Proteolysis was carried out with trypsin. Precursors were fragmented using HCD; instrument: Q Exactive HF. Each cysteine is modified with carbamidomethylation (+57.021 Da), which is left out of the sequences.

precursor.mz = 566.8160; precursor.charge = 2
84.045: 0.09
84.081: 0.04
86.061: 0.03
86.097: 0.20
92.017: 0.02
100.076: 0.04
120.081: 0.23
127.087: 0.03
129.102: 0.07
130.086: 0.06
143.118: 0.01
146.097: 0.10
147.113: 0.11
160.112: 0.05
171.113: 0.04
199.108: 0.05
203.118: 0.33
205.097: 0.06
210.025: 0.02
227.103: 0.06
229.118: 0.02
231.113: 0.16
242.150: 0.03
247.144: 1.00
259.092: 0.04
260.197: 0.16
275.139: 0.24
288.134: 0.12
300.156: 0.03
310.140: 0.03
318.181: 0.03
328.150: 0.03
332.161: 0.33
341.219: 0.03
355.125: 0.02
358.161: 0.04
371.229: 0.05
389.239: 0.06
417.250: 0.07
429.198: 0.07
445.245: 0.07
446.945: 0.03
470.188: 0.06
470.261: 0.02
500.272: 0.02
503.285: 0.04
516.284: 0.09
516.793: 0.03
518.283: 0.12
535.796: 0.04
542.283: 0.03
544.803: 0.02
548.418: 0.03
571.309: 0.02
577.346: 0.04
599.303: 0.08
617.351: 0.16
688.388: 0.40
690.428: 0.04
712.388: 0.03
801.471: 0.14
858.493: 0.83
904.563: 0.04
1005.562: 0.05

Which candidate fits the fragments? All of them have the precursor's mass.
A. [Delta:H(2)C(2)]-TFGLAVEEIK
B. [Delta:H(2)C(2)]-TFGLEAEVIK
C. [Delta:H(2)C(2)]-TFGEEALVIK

Best fit: A
The b and y ion matches total 14 for A, 10 for B and 8 for C.

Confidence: very likely
Ions assigned: 147.113 = y1, 260.197 = y2, 389.239 = y3, 518.283 = y4, 617.351 = y5, 688.388 = y6, 801.471 = y7, 858.493 = y8, 1005.562 = y9, 503.285 = y9^2+, 275.139 = b2, 332.161 = b3, 445.245 = b4, 516.284 = b5, 129.102 = y1-H2O, 130.086 = y1-NH3, 371.229 = y3-H2O, 500.272 = y4-H2O, 100.076 = a1, 247.144 = a2, 417.250 = a4, 143.118 = internal GL-CO, 171.113 = internal GL, 205.097 = internal FG, 229.118 = internal VE, 242.150 = internal GLA, 259.092 = internal EE, 300.156 = internal AVE, 318.181 = internal FGL, 341.219 = internal GLAV, 358.161 = internal VEE, 429.198 = internal AVEE, 84.045 = imm(E-H2O), 84.081 = imm(K-NH3), 86.097 = imm(L/I), 120.081 = imm(F)